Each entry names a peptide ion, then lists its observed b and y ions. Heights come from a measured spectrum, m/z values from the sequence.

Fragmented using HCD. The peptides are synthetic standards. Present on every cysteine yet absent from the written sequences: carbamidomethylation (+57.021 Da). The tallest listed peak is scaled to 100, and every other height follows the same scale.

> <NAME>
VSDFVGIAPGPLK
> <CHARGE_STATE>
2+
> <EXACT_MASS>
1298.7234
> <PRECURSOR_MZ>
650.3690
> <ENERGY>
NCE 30
147.113 : 1 y1
187.108 : 17 b2
260.197 : 13 y2
302.135 : 38 b3
449.203 : 39 b4
548.271 : 8 b5
605.293 : 2 b6
695.445 : 12 y7
752.466 : 100 y8
851.535 : 38 y9
998.603 : 17 y10
1113.630 : 21 y11
1200.662 : 17 y12

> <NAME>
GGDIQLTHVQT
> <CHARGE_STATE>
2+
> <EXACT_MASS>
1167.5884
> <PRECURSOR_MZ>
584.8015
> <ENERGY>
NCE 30
115.050 : 9 b2
120.066 : 19 y1
230.077 : 100 b3
248.124 : 11 y2
343.161 : 34 b4
347.193 : 8 y3
411.709 : 2 b8 2+
413.725 : 3 y7 2+
461.243 : 4 b9 2+
470.267 : 8 y8 2+
471.220 : 17 b5
484.251 : 32 y4
525.272 : 4 b10 2+
584.304 : 15 b6
585.299 : 57 y5
685.352 : 3 b7
698.383 : 59 y6
822.410 : 10 b8
826.442 : 55 y7
921.479 : 20 b9
939.526 : 7 y8
1049.537 : 7 b10
1054.553 : 2 y9

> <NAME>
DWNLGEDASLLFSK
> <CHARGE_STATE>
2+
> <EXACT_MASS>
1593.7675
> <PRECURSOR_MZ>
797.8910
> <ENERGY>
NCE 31
147.113 : 9 y1
234.145 : 20 y2
302.114 : 66 b2
381.213 : 32 y3
416.156 : 49 b3
494.297 : 21 y4
529.241 : 9 b4
586.262 : 2 b5
607.381 : 9 y5
647.338 : 1 y12 2+
694.413 : 11 y6
765.451 : 15 y7
880.477 : 21 y8
1009.520 : 16 y9
1066.542 : 100 y10
1179.626 : 25 y11
1293.668 : 18 y12

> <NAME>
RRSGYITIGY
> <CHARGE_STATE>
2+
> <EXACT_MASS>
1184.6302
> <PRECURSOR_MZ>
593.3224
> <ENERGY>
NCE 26
182.081 : 43 y1
239.103 : 54 y2
310.667 : 5 b5 2+
313.210 : 6 b2
352.187 : 16 y3
367.209 : 20 b6 2+
417.733 : 69 b7 2+
453.234 : 10 y4
457.263 : 6 b4
474.275 : 100 b8 2+
502.785 : 94 b9 2+
733.410 : 8 b6

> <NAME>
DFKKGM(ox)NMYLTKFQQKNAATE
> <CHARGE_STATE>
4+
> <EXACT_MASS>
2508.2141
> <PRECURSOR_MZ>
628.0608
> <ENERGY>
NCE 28
148.060 : 75 y1
249.108 : 100 y2
263.103 : 17 b2
484.720 : 17 b8 2+
558.284 : 17 y14 3+
596.298 : 8 y15 3+
622.794 : 8 b10 2+
633.320 : 25 y6
689.870 : 42 y12 2+
707.015 : 17 y18 3+
737.365 : 17 b12 2+
749.714 : 42 y19 3+
754.378 : 17 b19 3+
761.379 : 8 y7
771.402 : 67 y13 2+
788.061 : 8 b20 3+

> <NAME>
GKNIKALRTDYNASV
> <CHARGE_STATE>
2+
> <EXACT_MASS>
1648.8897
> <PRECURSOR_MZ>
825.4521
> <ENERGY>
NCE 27
186.124 : 18 b2
205.118 : 9 y2
300.167 : 14 b3
413.251 : 28 b4
541.346 : 9 b5
549.325 : 6 b10 2+
553.262 : 8 y5
612.383 : 8 b6
630.857 : 12 b11 2+
687.878 : 41 b12 2+
723.397 : 100 b13 2+
725.467 : 8 b7
732.894 : 30 y13 2+
766.913 : 93 b14 2+
881.568 : 8 b8
925.437 : 12 y8
1038.521 : 16 y9
1097.643 : 17 b10
1109.559 : 41 y10
1237.654 : 33 y11
1260.706 : 7 b11
1350.738 : 8 y12
1374.749 : 5 b12
1445.786 : 3 b13
1464.781 : 4 y13

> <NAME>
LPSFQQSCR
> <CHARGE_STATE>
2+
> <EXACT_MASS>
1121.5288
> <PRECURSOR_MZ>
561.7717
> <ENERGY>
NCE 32
175.119 : 4 y1
211.144 : 9 b2
298.176 : 5 b3
335.150 : 2 y2
339.653 : 1 y5 2+
413.187 : 2 y6 2+
422.182 : 11 y3
456.703 : 1 y7 2+
505.230 : 100 y8 2+
550.240 : 19 y4
678.299 : 20 y5
825.367 : 22 y6
912.399 : 49 y7
1009.452 : 13 y8

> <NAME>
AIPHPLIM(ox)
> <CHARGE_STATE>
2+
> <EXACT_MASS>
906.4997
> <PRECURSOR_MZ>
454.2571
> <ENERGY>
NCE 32
166.053 : 67 y1
185.128 : 18 b2
279.137 : 26 y2
362.197 : 3 y6 2+
392.221 : 3 y3
419.240 : 6 b4
489.274 : 100 y4
516.293 : 2 b5
626.333 : 5 y5
629.377 : 7 b6
723.386 : 50 y6
742.461 : 4 b7

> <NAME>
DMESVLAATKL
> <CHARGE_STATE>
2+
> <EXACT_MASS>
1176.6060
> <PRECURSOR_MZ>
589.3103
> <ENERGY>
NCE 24
132.102 : 38 y1
247.075 : 80 b2
260.197 : 46 y2
361.245 : 31 y3
376.117 : 53 b3
432.282 : 41 y4
463.149 : 21 b4
466.277 : 9 y9 2+
503.319 : 70 y5
523.763 : 22 b10 2+
531.797 : 6 y10 2+
562.218 : 23 b5
616.403 : 100 y6
675.302 : 24 b6
715.471 : 32 y7
746.339 : 18 b7
802.503 : 88 y8
817.376 : 14 b8
918.424 : 25 b9
931.546 : 96 y9

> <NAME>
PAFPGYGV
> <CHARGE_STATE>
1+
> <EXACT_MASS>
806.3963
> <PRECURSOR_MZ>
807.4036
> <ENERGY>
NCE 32
169.097 : 17 b2
175.108 : 3 y2
316.166 : 10 b3
338.171 : 12 y3
395.193 : 4 y4
413.218 : 4 b4
470.240 : 4 b5
492.245 : 100 y5
633.303 : 6 b6
639.314 : 17 y6
690.325 : 2 b7

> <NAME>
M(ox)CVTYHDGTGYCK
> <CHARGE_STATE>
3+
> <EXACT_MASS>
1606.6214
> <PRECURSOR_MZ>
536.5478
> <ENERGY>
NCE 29
147.113 : 23 y1
307.143 : 26 y2
308.073 : 24 b2
407.142 : 13 b3
462.173 : 9 b7 2+
469.195 : 60 y8 2+
470.207 : 14 y3
527.228 : 24 y4
550.727 : 30 y9 2+
601.251 : 100 y10 2+
628.276 : 12 y5
650.785 : 80 y11 2+
685.297 : 49 y6
730.800 : 49 y12 2+
800.324 : 58 y7
937.383 : 19 y8
1100.447 : 8 y9